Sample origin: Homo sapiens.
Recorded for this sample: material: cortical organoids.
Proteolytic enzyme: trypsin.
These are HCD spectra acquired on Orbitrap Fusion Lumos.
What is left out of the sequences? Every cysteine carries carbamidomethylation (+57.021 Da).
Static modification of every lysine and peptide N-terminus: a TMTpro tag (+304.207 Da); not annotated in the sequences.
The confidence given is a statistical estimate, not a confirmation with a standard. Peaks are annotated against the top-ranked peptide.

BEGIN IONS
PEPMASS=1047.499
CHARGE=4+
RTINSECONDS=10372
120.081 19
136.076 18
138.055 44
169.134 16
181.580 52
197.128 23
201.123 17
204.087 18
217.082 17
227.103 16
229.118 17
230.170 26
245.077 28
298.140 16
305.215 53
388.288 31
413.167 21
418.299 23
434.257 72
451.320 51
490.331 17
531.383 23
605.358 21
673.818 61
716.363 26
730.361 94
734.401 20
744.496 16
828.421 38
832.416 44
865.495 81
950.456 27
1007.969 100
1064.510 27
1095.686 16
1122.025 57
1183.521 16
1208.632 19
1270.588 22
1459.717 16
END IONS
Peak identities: 865.495 is y5 | 1208.632 is y8 | 434.257 is b1 | 832.416 is b4 | 673.818 is b9(2+) | 1459.717 is b10 | 730.361 is b10(2+) | 828.421 is b12(2+) | 950.456 is b14(2+) | 1007.969 is b15(2+) | 1064.510 is b16(2+) | 1122.025 is b17(2+) | 1270.588 is b20-H3PO4(2+) | 169.134 is internal PV-CO | 197.128 is internal PV | 201.123 is internal VE-CO | 217.082 is internal ED-CO | 229.118 is internal VE | 245.077 is internal ED | 490.331 is internal GK | 605.358 is internal GKD | 734.401 is internal GKDE | 305.215 is intact tag
Candidate sequences:
* EPWDGRDGELPVEDDIDLS(ph)DVELDDLGKDEL | 90%
Mods: phosphorylation on S19
Elemental formula: C165[13C]14H279N38[15N]4O70P
Calculated mass: 4185.9652 Da
Share of listed intensity explained: 67%
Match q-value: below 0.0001
Source protein: Protein disulfide-isomerase A6 (PDIA6, Q15084)
Protein's organism: Homo sapiens
Observed mass: 4185.967 Da
Stretches of unproven order: P2-D4, G5-E9, P11-V12, E13-D14, L18-L23, D24-L26, G27-L31